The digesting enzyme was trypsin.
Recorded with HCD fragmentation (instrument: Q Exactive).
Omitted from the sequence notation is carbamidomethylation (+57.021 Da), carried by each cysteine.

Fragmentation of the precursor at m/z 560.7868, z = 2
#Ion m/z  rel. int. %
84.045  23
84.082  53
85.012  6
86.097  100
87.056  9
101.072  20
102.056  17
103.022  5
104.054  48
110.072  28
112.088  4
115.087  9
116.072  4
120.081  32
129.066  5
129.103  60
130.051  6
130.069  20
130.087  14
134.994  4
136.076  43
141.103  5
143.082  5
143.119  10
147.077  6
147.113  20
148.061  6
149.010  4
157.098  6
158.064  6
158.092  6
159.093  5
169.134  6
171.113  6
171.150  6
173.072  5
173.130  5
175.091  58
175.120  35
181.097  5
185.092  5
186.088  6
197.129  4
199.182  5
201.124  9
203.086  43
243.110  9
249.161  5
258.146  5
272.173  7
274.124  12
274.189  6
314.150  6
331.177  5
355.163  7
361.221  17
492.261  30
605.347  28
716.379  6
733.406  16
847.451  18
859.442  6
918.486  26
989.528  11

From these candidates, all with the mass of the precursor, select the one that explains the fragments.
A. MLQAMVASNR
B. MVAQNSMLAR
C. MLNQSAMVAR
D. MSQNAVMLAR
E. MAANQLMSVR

E fits best. b and y ions matched to peaks: 2 for A, 2 for B, 2 for C, 2 for D and 11 for E.

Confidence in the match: 0.99
Peak labels: [(175.120, "y1"), (274.189, "y2"), (361.221, "y3"), (492.261, "y4"), (605.347, "y5"), (733.406, "y6"), (847.451, "y7"), (918.486, "y8"), (989.528, "y9"), (203.086, "b2"), (274.124, "b3"), (158.092, "y1-17"), (716.379, "y6-17"), (175.091, "a2"), (115.087, "internal-AA-28"), (143.082, "internal-AA"), (186.088, "internal-AN"), (243.110, "internal-NQ"), (314.150, "internal-ANQ"), (84.045, "Q-17 immonium"), (86.097, "L/I immonium"), (87.056, "N immonium"), (101.072, "Q immonium"), (104.054, "M immonium"), (112.088, "R-17 immonium")]